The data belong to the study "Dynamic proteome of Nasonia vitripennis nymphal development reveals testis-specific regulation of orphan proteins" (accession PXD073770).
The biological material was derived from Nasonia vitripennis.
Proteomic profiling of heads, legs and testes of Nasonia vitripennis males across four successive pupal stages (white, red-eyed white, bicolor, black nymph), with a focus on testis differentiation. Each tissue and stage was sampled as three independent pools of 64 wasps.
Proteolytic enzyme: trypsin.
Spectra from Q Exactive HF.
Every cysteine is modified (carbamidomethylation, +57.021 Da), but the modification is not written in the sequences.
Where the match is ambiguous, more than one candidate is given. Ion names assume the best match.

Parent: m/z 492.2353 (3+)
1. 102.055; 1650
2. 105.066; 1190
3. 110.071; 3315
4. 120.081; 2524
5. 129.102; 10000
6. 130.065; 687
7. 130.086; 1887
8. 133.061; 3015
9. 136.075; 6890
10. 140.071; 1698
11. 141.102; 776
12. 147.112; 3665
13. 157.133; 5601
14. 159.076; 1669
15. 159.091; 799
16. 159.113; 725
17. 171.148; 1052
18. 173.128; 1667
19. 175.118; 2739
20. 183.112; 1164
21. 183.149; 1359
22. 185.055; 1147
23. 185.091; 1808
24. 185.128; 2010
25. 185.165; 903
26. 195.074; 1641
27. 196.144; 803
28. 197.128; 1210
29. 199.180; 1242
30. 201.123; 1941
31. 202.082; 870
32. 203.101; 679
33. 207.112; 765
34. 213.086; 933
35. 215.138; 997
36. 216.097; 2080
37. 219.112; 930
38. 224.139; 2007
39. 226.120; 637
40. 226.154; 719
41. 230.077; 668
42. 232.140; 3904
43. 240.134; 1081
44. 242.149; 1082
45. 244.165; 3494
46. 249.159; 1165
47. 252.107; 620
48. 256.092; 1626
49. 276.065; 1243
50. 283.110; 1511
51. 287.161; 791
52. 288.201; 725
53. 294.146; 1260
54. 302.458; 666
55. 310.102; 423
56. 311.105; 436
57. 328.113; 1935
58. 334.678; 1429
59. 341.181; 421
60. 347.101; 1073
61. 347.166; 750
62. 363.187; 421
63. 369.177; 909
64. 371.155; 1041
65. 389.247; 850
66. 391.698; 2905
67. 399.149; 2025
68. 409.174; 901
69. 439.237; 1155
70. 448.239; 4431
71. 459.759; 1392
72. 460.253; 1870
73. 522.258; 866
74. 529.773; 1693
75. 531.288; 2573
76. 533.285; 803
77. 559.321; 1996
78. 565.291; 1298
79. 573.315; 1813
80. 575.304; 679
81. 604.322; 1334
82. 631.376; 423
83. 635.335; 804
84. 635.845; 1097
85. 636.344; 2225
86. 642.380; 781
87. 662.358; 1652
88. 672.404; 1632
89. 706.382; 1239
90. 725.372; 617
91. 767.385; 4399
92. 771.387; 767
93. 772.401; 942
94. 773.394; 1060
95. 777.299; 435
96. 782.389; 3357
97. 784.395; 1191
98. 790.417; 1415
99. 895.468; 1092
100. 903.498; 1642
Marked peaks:
- a(1), 102.055
- imm(H), 110.071
- imm(Y), 136.075
- y(1), 175.118
- a(2), 203.101
- b(2)-H2O, 213.086
- y(2), 232.140
- int GGH, 252.107
- b(3)-H2O, 328.113
- y(6)^2, 334.678
- y(3), 347.166
- y(7)^2, 363.187
- y(8)^2, 391.698
- b(4)-H2O, 399.149
- y(9)-H2O^2, 439.237
- y(9)^2, 448.239
- y(4), 460.253
- y(10)^2, 529.773
- y(5), 531.288
- y(11)^2, 565.291
- y(7), 725.372
- y(8), 782.389
- y(9), 895.468
Possible identities: {"ETDAYLGGHAIDGR": "99%"}
Mods: none | Matched intensity: 30% | Cleavages seen: 11 of 13 | Protein's organism: Nasonia vitripennis | Measured neutral mass: 1473.684 Da | Order not fixed by the main ion series: E1-D3